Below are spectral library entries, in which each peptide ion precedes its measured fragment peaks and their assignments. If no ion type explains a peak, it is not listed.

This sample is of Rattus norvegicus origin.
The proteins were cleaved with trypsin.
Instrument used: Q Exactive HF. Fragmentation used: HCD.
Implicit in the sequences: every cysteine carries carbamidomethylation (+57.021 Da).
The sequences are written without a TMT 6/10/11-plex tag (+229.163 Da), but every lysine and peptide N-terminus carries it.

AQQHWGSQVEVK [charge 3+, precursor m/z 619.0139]
110.072 50 imm H
159.092 37 imm W
230.170 78 whole tag
347.696 33 b_4++
376.276 100 y_1
440.731 11 b_5++
469.248 21 b_6++
475.346 27 y_2
512.760 12 b_7++
557.325 45 b_3
567.781 17 b_8-H2O++
604.392 44 y_3
694.384 46 b_4
703.454 29 y_4
918.536 11 y_6
975.572 28 y_7
Estimated confidence: 99%

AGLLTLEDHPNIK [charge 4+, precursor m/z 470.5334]
102.055 9 imm E
110.072 35 imm H
230.170 22 whole tag
350.731 9 y_4++
358.229 27 b_2
376.276 100 y_1
443.319 21 a_3
462.247 16 int. HPNI
489.361 41 y_2
541.295 10 y_7++
584.398 22 b_4
597.839 13 y_8++
648.360 11 y_9++
700.456 36 y_4
781.445 50 y_12-NH3++
Estimated confidence: 90%
Also possible: AGLLTLEDHNPIK, probability 10%

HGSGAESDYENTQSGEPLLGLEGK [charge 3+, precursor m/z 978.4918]
136.076 11 imm Y
183.150 16 int. PL-CO
211.144 17 int. PL
216.098 7 int. NT
230.171 14 whole tag
367.230 8 b_1
376.276 13 y_1
433.298 45 y_2
485.725 20 b_8++
528.337 27 y_8++
562.341 39 y_3
567.255 8 b_9++
631.781 19 b_10++
675.426 20 y_4
688.801 20 b_11++
730.319 16 b_12-H2O++
732.447 100 y_5
739.323 22 b_12++
768.385 15 b_6
794.846 9 b_13-NH3++
803.359 9 b_13++
845.530 37 y_6
931.380 8 b_16-NH3++
939.905 19 b_16++
970.442 32 b_8
1055.670 96 y_8
1133.515 15 b_9
1262.552 24 b_10
1328.764 19 y_11
1376.582 15 b_11
1878.807 10 b_16
Estimated confidence: 99%

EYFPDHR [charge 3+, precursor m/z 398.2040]
102.056 57 imm E
110.072 16 imm H
120.081 100 imm F
136.076 14 imm Y
175.120 30 y_1
230.171 40 whole tag
312.179 52 y_2
331.218 11 a_1
359.213 62 b_1
427.206 10 y_3
494.282 12 a_2
522.278 45 b_2
524.260 16 y_4
Estimated confidence: 99%

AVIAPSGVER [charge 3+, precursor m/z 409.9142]
102.056 17 imm E
112.087 11 imm R-NH3
158.093 16 y_1-NH3
175.119 73 y_1
230.171 77 whole tag
301.209 20 b_1
322.672 18 y_6++
372.282 12 a_2
400.276 100 b_2
460.250 24 y_4
485.363 11 a_3
513.361 92 b_3
547.284 58 y_5
584.399 45 b_4
626.325 13 y_6-H2O
644.337 43 y_6
Estimated confidence: 99%